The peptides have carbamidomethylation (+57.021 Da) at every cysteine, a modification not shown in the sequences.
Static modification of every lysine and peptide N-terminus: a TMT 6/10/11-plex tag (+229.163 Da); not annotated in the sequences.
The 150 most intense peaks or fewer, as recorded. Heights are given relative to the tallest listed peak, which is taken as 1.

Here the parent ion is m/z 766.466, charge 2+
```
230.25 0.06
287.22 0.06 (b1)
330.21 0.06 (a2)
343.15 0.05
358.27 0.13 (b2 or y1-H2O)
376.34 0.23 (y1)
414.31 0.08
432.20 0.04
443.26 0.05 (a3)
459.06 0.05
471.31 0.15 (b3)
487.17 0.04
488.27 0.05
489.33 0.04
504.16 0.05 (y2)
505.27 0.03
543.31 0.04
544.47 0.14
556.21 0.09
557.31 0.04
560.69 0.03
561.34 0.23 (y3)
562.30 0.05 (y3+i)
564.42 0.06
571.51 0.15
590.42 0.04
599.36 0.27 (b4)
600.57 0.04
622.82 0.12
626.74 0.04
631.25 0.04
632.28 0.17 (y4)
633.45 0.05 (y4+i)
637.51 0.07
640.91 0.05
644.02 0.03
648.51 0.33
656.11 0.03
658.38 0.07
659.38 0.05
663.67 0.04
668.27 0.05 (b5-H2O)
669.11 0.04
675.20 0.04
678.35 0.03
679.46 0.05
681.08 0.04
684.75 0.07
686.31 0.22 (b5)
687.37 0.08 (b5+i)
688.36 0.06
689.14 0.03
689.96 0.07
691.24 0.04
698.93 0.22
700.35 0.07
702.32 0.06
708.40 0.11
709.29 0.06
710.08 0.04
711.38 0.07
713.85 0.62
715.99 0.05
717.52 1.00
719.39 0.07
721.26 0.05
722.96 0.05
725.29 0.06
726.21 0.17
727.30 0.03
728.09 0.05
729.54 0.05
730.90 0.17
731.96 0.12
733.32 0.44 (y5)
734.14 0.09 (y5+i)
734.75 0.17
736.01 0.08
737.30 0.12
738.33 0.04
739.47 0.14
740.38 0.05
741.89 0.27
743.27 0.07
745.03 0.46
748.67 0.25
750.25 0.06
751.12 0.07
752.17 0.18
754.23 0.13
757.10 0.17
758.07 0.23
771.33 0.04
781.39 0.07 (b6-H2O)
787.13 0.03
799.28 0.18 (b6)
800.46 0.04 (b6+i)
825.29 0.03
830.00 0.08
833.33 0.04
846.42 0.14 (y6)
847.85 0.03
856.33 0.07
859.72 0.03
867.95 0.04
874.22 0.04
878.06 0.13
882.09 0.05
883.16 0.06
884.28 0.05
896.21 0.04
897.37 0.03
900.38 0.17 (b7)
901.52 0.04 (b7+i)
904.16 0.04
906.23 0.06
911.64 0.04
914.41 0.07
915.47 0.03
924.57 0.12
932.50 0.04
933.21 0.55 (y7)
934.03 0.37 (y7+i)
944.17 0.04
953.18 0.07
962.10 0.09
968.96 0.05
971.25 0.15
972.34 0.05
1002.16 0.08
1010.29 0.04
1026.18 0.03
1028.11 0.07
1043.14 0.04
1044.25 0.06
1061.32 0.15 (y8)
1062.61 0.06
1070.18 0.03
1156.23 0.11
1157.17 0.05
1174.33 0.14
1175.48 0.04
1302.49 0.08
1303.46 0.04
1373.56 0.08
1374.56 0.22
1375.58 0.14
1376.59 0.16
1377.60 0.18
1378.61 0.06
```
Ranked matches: {"GALQSITAGQK": "high, 99%"}
PTMs: only the fixed ones
Bond coverage: 9 of 10
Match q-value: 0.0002

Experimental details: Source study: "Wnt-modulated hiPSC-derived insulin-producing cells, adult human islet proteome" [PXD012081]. Sampled organism(s): Homo sapiens. The sample: run type: fraction series; material: hiPSC-derived pancreatic endocrine cells and adult pancreatic islets (mixed in TMT pool); extract: basic pH reversed-phase peptide fraction. The protein sample was treated with trypsin for digestion. Recorded with CID fragmentation (instrument: Orbitrap Fusion). Low-resolution MS/MS; allow 0.5 m/z on fragment masses.